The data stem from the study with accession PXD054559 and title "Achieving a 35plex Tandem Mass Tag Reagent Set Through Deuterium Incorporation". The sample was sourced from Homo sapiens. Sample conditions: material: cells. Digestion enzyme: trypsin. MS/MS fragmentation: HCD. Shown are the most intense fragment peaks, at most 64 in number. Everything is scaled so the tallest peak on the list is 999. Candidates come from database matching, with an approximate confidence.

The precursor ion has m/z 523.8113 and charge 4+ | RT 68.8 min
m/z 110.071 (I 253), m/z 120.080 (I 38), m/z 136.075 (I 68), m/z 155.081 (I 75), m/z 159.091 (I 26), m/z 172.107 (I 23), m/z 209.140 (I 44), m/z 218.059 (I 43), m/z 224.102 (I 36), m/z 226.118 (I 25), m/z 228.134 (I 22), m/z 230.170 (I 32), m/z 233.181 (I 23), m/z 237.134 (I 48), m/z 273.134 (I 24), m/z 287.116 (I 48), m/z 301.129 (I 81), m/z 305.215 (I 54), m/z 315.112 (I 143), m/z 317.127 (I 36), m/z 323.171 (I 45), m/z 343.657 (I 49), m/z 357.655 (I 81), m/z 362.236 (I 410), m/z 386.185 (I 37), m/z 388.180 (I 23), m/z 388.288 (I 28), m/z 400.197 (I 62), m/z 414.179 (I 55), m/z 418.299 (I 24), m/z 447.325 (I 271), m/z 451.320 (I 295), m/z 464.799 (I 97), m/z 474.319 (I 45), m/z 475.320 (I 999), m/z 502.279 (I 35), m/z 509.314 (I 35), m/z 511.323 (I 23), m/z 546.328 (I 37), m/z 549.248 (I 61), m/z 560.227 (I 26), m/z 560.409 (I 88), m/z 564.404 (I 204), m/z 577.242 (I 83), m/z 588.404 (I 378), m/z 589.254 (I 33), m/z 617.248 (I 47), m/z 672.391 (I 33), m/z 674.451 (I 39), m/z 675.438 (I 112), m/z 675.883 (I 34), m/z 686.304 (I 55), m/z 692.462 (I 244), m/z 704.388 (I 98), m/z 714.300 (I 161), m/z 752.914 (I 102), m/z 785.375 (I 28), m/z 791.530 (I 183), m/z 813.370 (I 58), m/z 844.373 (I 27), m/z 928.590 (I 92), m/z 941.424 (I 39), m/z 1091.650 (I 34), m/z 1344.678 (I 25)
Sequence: [+304.2071]-GLLPGC[+57.0215]VYHVQLK[+304.2071]
Confidence: 99%
Formula: C84[13C]14H160N20[15N]4O23S
Precursor mass error: +0.0 ppm
Share of listed intensity explained: 83%
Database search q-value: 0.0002
Measured neutral mass: 2091.216 Da
Order not shown by the fragments: C6-V7
Explained peaks: 110.071 [H immonium], 136.075 [Y immonium], 155.081 [int PG], 209.140 [int HV-28], 218.059 [int GC[+57.0215]], 228.134 [int VQ], 237.134 [int HV], 273.134 [int YH-28], 301.129 [int YH], 305.215 [whole tag], 315.112 [int PGC[+57.0215]], 317.127 [int GC[+57.0215]V], 362.236 [b1], 400.197 [int VYH], 414.179 [int PGC[+57.0215]V], 447.325 [a2], 451.320 [y1], 464.799 [y5^2], 475.320 [b2], 502.279 [y10^3], 546.328 [y6^2], 560.227 [int C[+57.0215]VYH], 560.409 [a3], 564.404 [y2], 577.242 [int PGC[+57.0215]VY], 588.404 [b3], 674.451 [y3-18], 675.438 [y3-17], 675.883 [y8^2], 692.462 [y3], 704.388 [y9^2], 714.300 [int PGC[+57.0215]VYH], 752.914 [y10^2], 791.530 [y4], 928.590 [y5], 1091.650 [y6]